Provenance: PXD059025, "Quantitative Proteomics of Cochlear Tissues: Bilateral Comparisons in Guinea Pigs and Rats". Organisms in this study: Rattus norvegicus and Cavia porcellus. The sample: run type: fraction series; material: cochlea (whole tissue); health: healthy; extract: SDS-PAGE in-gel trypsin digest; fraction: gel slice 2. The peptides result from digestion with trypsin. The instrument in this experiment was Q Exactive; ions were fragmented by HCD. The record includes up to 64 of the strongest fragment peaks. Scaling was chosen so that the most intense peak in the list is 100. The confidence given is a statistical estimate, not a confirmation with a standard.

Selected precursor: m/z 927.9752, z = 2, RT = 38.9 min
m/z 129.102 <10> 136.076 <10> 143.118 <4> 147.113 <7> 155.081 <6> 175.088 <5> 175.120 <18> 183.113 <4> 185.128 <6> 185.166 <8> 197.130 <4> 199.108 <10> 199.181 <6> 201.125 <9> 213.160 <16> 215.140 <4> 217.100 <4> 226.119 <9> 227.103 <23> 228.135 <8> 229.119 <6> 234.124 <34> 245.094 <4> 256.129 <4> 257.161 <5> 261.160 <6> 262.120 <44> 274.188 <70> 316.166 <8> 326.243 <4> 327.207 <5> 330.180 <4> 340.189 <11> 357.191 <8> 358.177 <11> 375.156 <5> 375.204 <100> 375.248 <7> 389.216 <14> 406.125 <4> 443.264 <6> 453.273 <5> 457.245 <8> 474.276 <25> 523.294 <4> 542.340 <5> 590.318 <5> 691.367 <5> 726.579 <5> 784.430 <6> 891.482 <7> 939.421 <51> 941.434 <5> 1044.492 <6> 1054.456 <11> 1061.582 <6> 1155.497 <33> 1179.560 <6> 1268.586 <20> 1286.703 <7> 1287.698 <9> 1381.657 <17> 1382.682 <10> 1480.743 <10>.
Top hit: NFLVIITDGQSYDDVR
How sure: 0.99
Other contenders: -
Elemental formula: C82H127N21O28 | Monoisotopic mass: 1853.9159 Da | Precursor error: +10.7 ppm | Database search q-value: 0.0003 | Protein match: Cochlin (COCH, P84552) | Position in protein: 468-483 | Protein's organism: Cavia porcellus | Observed mass: 1853.936 Da | Residues the ladder does not order: N1-F2, G9-D13
Annotation: 136.076 imm. Y, 175.120 y1, 185.166 LV-CO internal, 197.130 IT-H2O internal, 213.160 LV internal, 215.140 IT internal, 234.124 a2, 245.094 b2-NH3, 257.161 y2-NH3, 261.160 FL internal, 262.120 b2, 274.188 y2, 326.243 LVI internal, 357.191 b3-H2O, 358.177 b3-NH3, 375.204 b3, 389.216 y3, 457.245 b4-NH3, 474.276 b4, 939.421 y8, 1054.456 y9, 1155.497 y10, 1268.586 y11, 1381.657 y12, 1480.743 y13